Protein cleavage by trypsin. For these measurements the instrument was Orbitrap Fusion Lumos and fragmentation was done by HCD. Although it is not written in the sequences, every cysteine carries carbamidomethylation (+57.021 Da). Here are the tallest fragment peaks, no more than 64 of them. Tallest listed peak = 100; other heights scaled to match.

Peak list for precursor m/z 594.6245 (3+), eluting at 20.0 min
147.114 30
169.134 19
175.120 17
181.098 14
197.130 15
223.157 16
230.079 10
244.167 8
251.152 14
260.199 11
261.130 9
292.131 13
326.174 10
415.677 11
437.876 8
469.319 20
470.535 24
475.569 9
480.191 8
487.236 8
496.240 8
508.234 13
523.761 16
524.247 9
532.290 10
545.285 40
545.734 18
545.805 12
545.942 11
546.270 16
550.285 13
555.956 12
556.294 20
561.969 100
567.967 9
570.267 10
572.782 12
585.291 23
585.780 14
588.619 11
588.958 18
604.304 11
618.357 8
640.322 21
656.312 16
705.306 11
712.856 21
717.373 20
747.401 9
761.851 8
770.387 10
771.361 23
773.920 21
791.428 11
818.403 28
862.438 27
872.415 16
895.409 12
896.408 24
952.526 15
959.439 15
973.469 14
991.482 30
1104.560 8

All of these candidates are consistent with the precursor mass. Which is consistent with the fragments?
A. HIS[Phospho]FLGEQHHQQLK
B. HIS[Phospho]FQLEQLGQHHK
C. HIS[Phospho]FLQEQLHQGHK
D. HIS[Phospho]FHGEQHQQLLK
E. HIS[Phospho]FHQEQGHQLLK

The answer is E.

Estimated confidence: high, 99%
Fragment assignments: y1 147.114 | a2 223.157 | b2 251.152 | y2 260.199 | b6^2 415.677 | b7^2 480.191 | y9-NH3^2 532.290 | precursor-H3PO4^3 561.969 | precursor-H2O^3 588.619 | precursor-H2O^3 iso1 588.958 | b5-H3PO4 604.304 | b11-H3PO4^2 656.312 | b12-H3PO4^2 712.856 | y12-H3PO4^2 717.373 | y13-H3PO4^2 773.920 | y8 952.526